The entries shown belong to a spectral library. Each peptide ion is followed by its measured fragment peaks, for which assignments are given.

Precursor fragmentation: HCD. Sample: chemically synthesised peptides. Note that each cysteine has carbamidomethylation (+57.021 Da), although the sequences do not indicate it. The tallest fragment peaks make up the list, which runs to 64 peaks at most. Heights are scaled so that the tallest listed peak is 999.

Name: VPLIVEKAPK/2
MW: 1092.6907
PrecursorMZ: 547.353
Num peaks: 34
129.102 24 y1-H2O
147.113 11 y1
169.134 65 a2
183.149 30 int. PL-CO
197.128 121 b2
199.180 11
211.144 60 int. PL
226.155 14 y2-H2O
244.165 83 y2
310.212 86 b3
315.203 45 y3
324.228 43 int. PLI
392.750 11 y7 2+
395.301 35 a4
423.296 71 b4
428.250 12 int. VEKA
443.298 37 y4
449.292 58 y8 2+
488.814 31 y9-H2O 2+
497.818 999 y9 2+
522.366 22 b5
538.352 58 parent-H2O 2+
541.339 16
552.340 12 int. PLIVE
572.341 54 y5
651.408 20 b6
654.418 18
671.408 180 y6
751.468 16
779.502 19 b7
784.493 150 y7
850.541 35 b8
897.577 142 y8
994.628 35 y9
Chance of being right: 0.99

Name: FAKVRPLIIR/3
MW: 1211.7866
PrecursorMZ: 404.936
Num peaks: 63
112.087 20 imm. R-NH3
115.087 15
120.081 928 imm. F
129.102 205
130.065 15
130.087 12
136.076 16
147.113 19
156.113 12
158.093 27 y1-NH3
159.092 12
170.060 11
175.119 179 y1
183.149 15 int. PL-CO
191.118 192 a2
200.139 37 int. AK
211.144 12 int. PL
219.113 37 b2
239.151 25
256.172 11
271.176 31 y2-NH3
285.643 43
288.204 39 y2
289.134 11
299.206 10 int. AKV
301.693 13 b5 2+
306.216 11 y5 2+
326.559 59
332.234 13 y8 3+
355.914 34 y9 3+
384.267 68 y6 2+
384.764 20
389.252 21
401.289 26 y3
412.194 10
433.800 337 y7 2+
438.790 11
440.244 16
455.309 26 int. AKVR
480.824 16
489.335 110 y8-NH3 2+
497.848 803 y8 2+
500.281 26
503.341 12
514.370 18 y4
518.294 36
524.853 101 y9-NH3 2+
533.366 999 y9 2+
570.280 34
579.399 13
594.405 13
598.273 36
611.424 171 y5
665.450 12
669.350 14
707.487 24
750.502 34 y6-NH3
778.528 33
792.575 20
820.579 27
849.567 46 y7-NH3
863.615 28
891.614 28
Chance of being right: 0.99